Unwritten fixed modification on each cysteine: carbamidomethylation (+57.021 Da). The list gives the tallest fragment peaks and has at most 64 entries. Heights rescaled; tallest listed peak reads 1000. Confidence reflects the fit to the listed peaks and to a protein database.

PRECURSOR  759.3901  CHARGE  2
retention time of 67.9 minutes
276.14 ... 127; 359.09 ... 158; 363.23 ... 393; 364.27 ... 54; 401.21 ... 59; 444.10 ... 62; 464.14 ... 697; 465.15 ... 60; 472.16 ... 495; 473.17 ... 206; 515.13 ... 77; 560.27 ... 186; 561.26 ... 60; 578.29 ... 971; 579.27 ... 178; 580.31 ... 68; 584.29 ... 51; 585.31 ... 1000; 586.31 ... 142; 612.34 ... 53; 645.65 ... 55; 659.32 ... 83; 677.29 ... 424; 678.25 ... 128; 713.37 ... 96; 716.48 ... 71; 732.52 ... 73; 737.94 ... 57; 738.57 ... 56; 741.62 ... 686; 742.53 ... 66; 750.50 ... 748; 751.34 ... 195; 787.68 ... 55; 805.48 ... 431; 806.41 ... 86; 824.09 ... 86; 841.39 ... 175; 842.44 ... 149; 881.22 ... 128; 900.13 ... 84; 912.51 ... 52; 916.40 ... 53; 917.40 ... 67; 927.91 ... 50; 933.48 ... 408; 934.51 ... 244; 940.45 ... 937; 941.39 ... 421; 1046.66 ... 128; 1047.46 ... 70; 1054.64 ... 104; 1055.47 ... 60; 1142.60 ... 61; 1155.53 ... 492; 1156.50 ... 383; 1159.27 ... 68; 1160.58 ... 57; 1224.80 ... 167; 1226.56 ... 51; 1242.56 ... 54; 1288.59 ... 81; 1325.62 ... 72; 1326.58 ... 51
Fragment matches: 276.14 y(2) | 363.23 y(3) | 464.14 y(4) | 578.29 y(5) | 677.29 y(6) | 805.48 y(7) | 933.48 y(8) | 1046.66 y(9) | 1288.59 y(11) | 359.09 b(2) | 472.16 b(3) | 585.31 b(4) | 713.37 b(5) | 841.39 b(6) | 940.45 b(7) | 1054.64 b(8) | 1155.53 b(9) | 1242.56 b(10) | 560.27 y(5)-H2O | 659.32 y(6)-H2O | 916.40 y(8)-NH3 | 1142.60 y(10)-NH3 | 1325.62 b(11)-H2O | 444.10 a(3) | 912.51 a(7) | 750.50 precursor-H2O++ | 364.27 y(3) isotope | 465.15 y(4) isotope | 473.17 b(3) isotope | 579.27 y(5) isotope | 586.31 b(4) isotope | 678.25 y(6) isotope | 806.41 y(7) isotope | 934.51 y(8) isotope | 941.39 b(7) isotope | 1047.46 y(9) isotope | 1055.47 b(8) isotope | 1156.50 b(9) isotope
Peptide candidates: {"(+43.01)-WELLQQVNTSTR": 0.90}
Modified residues: carbamylation on the N-terminus; Formula: C65H104N20O22; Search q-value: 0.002; Neutral mass: 1516.766 Da; Residues whose order the peaks leave open: T11-R12

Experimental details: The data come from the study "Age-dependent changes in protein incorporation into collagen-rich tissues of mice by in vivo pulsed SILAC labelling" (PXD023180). The sample under study is from Mus musculus. Experimental condition: treatment: pulsed SILAC heavy lysine diet. Digestion of the proteins employed trypsin. The experiment used CID for fragmentation. The fragment scans are low resolution (about ±0.5 m/z).